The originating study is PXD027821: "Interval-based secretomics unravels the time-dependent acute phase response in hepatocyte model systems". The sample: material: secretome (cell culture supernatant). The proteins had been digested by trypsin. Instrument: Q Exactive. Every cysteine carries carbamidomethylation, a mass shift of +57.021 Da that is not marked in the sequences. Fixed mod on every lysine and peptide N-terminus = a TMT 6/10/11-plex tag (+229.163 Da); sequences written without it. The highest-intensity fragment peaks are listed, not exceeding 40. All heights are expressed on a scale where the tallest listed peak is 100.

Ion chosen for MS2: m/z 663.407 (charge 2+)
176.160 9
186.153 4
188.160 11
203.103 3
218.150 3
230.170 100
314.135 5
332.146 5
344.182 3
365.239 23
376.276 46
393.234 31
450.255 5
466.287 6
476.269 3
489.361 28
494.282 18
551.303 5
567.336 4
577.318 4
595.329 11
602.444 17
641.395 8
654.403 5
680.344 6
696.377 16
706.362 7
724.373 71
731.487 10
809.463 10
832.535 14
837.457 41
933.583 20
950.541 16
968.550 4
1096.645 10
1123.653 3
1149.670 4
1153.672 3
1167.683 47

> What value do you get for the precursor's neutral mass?
Using (m/z − 1.00728) × 2, the mass is 1324.799 Da.

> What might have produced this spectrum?
YTTEIIK
Chance of being right: 99%

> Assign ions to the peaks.
- y1+ +K, 376.28
- y2+ +I, 489.36
- y3+ +I, 602.44
- y4+ +E, 731.49
- y5+ +T, 832.54
- y6+ +T, 933.58
- b1+ +Y, 393.23
- b2+ +T, 494.28
- b3+ +T, 595.33
- b4+ +E, 724.37
- b5+ +I, 837.46
- b6+ +I, 950.54
- b2-H2O+, 476.27
- b3-H2O+, 577.32
- b4-H2O+, 706.36
- a1+, 365.24
- a2+, 466.29
- a3+, 567.34
- a4+, 696.38
- a5+, 809.46
- p-H2O++, 654.40
- internal TT, 203.10
- internal TTE-H2O, 314.14
- internal TTE, 332.15
- internal TEI, 344.18
- intact tag, 230.17